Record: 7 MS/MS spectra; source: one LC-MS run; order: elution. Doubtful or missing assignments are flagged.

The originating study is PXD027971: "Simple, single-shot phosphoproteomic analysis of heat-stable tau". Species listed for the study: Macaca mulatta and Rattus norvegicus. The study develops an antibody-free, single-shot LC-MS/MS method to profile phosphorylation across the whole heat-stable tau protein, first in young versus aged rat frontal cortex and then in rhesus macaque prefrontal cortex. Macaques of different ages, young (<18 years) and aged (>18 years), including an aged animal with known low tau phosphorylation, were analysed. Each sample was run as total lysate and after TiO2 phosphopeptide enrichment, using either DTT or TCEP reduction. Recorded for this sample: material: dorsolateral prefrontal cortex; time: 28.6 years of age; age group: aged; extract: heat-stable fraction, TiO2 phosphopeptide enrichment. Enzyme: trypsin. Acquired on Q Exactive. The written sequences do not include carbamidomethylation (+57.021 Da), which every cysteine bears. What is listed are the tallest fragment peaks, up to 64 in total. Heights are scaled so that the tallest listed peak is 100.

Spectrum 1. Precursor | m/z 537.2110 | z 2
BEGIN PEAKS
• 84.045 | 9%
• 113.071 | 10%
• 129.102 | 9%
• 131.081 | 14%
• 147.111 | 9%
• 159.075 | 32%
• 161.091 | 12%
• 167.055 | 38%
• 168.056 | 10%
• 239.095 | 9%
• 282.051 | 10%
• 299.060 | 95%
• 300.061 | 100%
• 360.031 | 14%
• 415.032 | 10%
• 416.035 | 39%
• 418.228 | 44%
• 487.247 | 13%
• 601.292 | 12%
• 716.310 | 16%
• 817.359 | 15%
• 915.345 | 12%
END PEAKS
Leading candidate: ASTDNS[Phospho]PSSK
Reliability: almost certain, 98%
Other contenders: none
PTMs: phosphorylation on S6; Elemental formula: C38H65N12O22P; Precursor mass error: +0.0 ppm
Fragment matches:
ion	m/z
y1-H2O	129.102
a2	131.081
y1	147.111
b2	159.075
y4	418.228
y5-H3PO4	487.247
y6-H3PO4	601.292
y7-H3PO4	716.310
y8-H3PO4	817.359
y8	915.345

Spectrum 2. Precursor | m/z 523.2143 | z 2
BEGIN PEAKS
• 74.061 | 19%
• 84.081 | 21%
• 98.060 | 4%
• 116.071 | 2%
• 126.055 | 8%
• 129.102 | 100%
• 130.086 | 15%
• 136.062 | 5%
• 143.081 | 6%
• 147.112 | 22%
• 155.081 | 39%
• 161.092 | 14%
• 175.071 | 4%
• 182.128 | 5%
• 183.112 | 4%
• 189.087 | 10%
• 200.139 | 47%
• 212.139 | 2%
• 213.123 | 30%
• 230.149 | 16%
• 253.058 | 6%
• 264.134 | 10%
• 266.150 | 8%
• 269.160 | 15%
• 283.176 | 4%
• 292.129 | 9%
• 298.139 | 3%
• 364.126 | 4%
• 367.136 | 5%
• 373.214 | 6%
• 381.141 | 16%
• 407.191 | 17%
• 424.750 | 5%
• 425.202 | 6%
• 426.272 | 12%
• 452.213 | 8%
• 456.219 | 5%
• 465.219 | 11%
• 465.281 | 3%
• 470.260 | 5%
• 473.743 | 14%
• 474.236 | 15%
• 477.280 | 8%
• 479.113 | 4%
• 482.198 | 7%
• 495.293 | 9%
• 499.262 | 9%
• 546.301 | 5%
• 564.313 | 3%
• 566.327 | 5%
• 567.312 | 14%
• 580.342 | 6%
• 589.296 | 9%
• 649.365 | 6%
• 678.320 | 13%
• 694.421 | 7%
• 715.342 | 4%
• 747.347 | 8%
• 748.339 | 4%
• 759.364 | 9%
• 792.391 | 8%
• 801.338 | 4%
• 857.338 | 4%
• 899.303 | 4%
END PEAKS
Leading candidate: TST[Phospho]ESSTPR
Reliability: less likely, 25%
Other contenders: TSTES[Phospho]STPR, less likely, 15%; TSTESS[Phospho]TPR, less likely, 5%
Too few site-determining ions to place the modification firmly.
Fragment matches, taking the likeliest candidate:
ion	m/z
a1	74.061
a2	161.092
b2	189.087
y3	373.214
y7-H3PO4	759.364
y7	857.338

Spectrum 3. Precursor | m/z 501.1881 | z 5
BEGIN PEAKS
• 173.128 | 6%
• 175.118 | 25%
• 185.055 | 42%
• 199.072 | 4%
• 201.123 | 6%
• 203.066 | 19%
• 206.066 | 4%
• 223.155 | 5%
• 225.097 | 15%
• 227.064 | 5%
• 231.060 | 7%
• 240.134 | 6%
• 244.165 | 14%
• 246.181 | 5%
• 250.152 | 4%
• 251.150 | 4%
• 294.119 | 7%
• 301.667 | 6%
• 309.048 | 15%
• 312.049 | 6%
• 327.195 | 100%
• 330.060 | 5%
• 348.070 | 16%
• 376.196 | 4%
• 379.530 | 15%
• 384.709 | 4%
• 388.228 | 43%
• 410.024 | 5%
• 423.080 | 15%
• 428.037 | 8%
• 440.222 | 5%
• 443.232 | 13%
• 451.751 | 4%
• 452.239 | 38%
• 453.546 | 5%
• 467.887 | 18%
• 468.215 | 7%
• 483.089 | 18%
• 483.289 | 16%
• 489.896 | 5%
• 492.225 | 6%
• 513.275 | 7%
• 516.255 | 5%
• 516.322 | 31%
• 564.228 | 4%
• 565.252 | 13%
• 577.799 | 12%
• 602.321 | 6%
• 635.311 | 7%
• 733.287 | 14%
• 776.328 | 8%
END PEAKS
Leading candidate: DDSHS[Phospho]AEDS[Phospho]EDEKEDHKNVR
Reliability: less likely, 30%
Other contenders: DDS[Phospho]HS[Phospho]AEDSEDEKEDHKNVR, less likely, 30%; DDS[Phospho]HSAEDS[Phospho]EDEKEDHKNVR, less likely, 25%
Too few site-determining ions to place the modification firmly.
Fragment matches, taking the likeliest candidate:
ion	m/z
y1	175.118
a2	203.066
SH internal	225.097
b2	231.060
y4-NH3++	250.152
y5++	327.195
y6-NH3++	376.196
y6++	384.709
y3	388.228
y7-H2O++	440.222
y8++	513.275
y4	516.322
y9++	577.799
y10++	635.311

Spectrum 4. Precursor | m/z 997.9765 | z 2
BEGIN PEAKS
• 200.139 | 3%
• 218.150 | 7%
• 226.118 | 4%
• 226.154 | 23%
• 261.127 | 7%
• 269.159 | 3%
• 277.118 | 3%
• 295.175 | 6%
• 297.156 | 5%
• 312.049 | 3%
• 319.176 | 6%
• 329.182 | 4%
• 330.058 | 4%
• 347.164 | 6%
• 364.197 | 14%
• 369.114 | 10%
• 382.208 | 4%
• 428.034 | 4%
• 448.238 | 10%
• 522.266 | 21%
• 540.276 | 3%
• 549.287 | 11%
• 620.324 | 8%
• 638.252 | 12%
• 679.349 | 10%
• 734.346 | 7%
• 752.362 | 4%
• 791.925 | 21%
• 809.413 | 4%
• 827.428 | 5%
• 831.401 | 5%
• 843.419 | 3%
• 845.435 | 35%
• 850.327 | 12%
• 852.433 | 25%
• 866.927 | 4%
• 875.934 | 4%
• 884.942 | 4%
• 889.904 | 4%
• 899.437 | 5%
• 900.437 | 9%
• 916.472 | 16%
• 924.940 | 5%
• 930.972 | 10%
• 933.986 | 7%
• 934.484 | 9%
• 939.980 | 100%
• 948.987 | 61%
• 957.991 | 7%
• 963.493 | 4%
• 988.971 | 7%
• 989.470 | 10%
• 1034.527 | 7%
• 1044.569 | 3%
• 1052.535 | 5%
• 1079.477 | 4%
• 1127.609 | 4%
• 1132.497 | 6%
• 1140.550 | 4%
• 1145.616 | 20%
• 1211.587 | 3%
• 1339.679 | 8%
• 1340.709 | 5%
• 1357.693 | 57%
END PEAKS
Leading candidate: SASS[Phospho]PKPDTKAPQATTEAK
Reliability: more likely than not, 70%
Other contenders: S[Phospho]ASSPKPDTKAPQATTEAK, less likely, 20%; SAS[Phospho]SPKPDTKAPQATTEAK, less likely, 10%
Too few site-determining ions to place the modification firmly.
Protein match: BM88 antigen (EGK_05829, A0A8J8Y4J7)
Fragment matches, taking the likeliest candidate:
ion	m/z
y2-H2O	200.139
y2	218.150
PQ internal	226.118
PK internal	226.154
APQ internal	297.156
y3-H2O	329.182
y4	448.238
b6-H3PO4	540.276
y5	549.287
y6	620.324
b6	638.252
y13++	679.349
b8-H3PO4	752.362
y15++	791.925
y8-H2O	827.428
y8	845.435
b8	850.327
b18-H3PO4++	875.934
y9-NH3	899.437
y9	916.472
parent-H3PO4++	948.987
parent-H2O++	988.971
parent-H2O++ iso1	989.470
y10	1044.569
b11-H3PO4	1052.535
b10	1079.477
y11-H2O	1127.609
b11-H2O	1132.497
y11	1145.616
y13-H2O	1339.679
y13	1357.693

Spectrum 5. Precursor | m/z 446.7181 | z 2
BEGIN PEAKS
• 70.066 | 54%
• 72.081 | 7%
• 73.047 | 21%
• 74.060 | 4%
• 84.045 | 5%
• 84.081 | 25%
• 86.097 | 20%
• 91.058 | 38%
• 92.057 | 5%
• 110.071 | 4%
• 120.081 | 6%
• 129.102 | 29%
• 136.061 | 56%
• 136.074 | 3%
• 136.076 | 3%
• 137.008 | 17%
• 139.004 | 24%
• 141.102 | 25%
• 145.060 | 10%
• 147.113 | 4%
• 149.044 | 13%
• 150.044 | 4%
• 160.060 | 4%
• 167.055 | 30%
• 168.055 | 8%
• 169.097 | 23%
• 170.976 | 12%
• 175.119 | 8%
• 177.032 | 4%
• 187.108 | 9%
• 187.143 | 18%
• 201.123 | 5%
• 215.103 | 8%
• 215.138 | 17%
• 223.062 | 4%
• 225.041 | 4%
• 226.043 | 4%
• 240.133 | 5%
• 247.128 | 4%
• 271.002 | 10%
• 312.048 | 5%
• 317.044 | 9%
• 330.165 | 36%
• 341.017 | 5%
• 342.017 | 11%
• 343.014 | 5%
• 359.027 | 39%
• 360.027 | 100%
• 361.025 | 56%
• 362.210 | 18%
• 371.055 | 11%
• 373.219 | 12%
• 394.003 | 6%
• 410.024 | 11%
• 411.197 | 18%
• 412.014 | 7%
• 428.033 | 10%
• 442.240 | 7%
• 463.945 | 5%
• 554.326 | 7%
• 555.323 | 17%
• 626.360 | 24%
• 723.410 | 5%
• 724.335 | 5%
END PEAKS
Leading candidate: APALS[Phospho]PTR
Reliability: almost certain, 99%
Other contenders: none
PTMs: phosphorylation on S5; Elemental formula: C35H62N11O14P; Precursor mass error: +0.1 ppm; Protein match: Sorbin and SH3 domain containing 2 (SORBS2, A0A5F7ZCW2)
Fragment matches:
ion	m/z
Imm-P	70.066
Imm-T	74.060
Imm-L/I	86.097
a2	141.102
b2	169.097
y1	175.119
b3	240.133
y7-H3PO4++	362.210
y3	373.219
y7++	411.197
y4-H3PO4	442.240
y5-H3PO4	555.323
y6-H3PO4	626.360
y7-H3PO4	723.410
y6	724.335

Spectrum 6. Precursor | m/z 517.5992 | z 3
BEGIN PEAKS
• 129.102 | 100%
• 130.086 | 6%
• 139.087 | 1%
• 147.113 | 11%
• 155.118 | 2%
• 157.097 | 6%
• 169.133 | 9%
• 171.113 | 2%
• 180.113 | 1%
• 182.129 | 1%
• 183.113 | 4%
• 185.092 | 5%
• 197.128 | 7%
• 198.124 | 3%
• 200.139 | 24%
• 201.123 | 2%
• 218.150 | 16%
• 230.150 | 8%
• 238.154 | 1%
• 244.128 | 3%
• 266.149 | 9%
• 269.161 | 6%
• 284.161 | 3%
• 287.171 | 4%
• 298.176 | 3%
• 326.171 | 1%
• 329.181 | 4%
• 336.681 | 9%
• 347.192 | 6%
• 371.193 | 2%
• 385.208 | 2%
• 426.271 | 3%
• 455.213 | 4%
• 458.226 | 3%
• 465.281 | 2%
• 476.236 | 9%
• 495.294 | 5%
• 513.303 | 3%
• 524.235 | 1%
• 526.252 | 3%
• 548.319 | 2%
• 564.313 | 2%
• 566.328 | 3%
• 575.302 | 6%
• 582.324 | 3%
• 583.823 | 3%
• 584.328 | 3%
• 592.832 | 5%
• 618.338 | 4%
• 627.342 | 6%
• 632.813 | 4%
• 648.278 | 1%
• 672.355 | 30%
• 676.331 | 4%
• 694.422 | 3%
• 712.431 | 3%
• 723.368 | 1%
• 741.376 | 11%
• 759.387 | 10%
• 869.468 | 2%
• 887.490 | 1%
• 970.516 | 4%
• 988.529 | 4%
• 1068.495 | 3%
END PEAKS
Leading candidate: AKSPVTKS[Phospho]PVEEAK
Reliability: more likely than not, 75%
Other contenders: AKSPVT[Phospho]KSPVEEAK, less likely, 20%; AKS[Phospho]PVTKSPVEEAK, less likely, 5%
Too few site-determining ions to place the modification firmly.
Fragment matches, taking the likeliest candidate:
ion	m/z
y1-H2O	129.102
y1-NH3	130.086
y1	147.113
SP-CO internal	157.097
PV-CO internal	169.133
b2-H2O	182.129
b2-NH3	183.113
SP internal	185.092
PV internal	197.128
b2	200.139
y2-NH3	201.123
y2	218.150
TK internal	230.150
b3-H2O	269.161
b6-NH3++	284.161
b3	287.171
PVT internal	298.176
PVE internal	326.171
y3-H2O	329.181
y6++	336.681
y3	347.192
y7-H3PO4++	371.193
SPVT internal	385.208
PVTK internal	426.271
PVEE internal	455.213
y4-H2O	458.226
b5-H2O	465.281
y4	476.236
PVEEA internal	526.252
b6-H2O	566.328
y5	575.302
y11-H3PO4++	583.823
y11-H3PO4++ iso1	584.328
b12-H3PO4++	618.338
y12-H3PO4++	627.342
y11++	632.813
y6	672.355
y12++	676.331
b7-H2O	694.422
b7	712.431
y7-H3PO4	741.376
y8-H3PO4	869.468
y9-H3PO4	970.516
y9	1068.495

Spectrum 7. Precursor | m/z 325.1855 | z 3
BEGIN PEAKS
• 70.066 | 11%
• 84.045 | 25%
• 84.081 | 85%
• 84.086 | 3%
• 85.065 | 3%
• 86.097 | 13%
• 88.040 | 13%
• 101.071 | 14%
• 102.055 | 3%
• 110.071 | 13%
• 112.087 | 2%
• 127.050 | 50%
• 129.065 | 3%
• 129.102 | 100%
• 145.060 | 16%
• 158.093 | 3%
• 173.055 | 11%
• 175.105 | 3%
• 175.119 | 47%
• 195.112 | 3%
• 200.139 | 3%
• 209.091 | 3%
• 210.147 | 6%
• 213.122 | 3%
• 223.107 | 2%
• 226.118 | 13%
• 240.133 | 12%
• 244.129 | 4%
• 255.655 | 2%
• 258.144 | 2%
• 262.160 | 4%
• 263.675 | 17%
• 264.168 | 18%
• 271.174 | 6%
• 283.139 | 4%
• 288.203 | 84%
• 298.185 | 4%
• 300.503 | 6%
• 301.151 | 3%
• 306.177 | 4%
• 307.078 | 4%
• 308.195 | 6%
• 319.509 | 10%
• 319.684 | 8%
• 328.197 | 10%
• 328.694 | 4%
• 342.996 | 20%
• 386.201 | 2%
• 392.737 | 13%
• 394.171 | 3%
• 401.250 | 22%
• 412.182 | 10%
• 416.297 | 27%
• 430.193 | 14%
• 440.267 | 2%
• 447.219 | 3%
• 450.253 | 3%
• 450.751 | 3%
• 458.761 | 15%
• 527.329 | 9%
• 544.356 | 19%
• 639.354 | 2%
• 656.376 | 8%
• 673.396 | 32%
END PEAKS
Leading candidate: GDKEQKLR
Reliability: almost certain, 99%
Other contenders: none
PTMs: none; Elemental formula: C40H72N14O14; Precursor mass error: -0.6 ppm
Fragment matches:
ion	m/z
Imm-E-H2O	84.045
Imm-K-NH3	84.081
Imm-L/I	86.097
Imm-D	88.040
Imm-Q	101.071
Imm-E	102.055
Imm-R-NH3	112.087
a2	145.060
y1-NH3	158.093
b2	173.055
y1	175.119
y3-NH3++	200.139
KE-H2O internal	240.133
DK internal	244.129
KE internal	258.144
y4-NH3++	264.168
y2-NH3	271.174
b3-H2O	283.139
y2	288.203
b3	301.151
y7+++	306.177
parent-NH3+++	319.509
y5-H2O++	328.197
KEQ internal	386.201
y6-NH3++	392.737
y6++	401.250
b4-H2O	412.182
y3	416.297
b4	430.193
y7-NH3++	450.253
y7-NH3++ iso1	450.751
y7++	458.761
y4-NH3	527.329
y4	544.356
y5-NH3	656.376
y5	673.396